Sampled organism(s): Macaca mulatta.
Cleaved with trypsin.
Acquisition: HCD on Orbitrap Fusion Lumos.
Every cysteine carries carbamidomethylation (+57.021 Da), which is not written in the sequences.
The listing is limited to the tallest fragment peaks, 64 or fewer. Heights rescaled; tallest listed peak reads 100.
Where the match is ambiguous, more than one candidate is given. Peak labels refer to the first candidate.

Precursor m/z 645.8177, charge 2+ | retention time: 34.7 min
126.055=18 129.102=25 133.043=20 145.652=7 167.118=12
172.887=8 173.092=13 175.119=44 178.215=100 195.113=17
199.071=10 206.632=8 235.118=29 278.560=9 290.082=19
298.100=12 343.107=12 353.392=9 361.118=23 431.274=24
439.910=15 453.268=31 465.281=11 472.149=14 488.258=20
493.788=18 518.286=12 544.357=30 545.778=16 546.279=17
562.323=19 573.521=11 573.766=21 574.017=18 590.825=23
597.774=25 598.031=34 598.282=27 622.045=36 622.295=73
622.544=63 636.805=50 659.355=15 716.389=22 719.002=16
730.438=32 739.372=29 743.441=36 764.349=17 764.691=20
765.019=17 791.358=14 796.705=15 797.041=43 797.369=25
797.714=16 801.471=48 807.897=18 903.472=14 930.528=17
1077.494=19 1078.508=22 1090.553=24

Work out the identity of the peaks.
175.119 y(1) | 431.274 y(3) | 544.357 y(4) | 730.438 y(5) | 801.471 y(6) | 930.528 y(7) | 1090.553 y(8) | 545.778 y(8)²⁺ | 361.118 b(3) | 343.107 b(3)-H2O | 472.149 b(4)-H2O | 173.092 a(2) | 636.805 precursor-H2O²⁺ | 133.043 imm(C(cam)) | 546.279 y(8)²⁺ isotope

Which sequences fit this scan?
EACEAWLQKR - 99%

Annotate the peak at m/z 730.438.
At m/z 730.438: y(5), corresponding to the last 5 residues (WLQKR), charge 1+.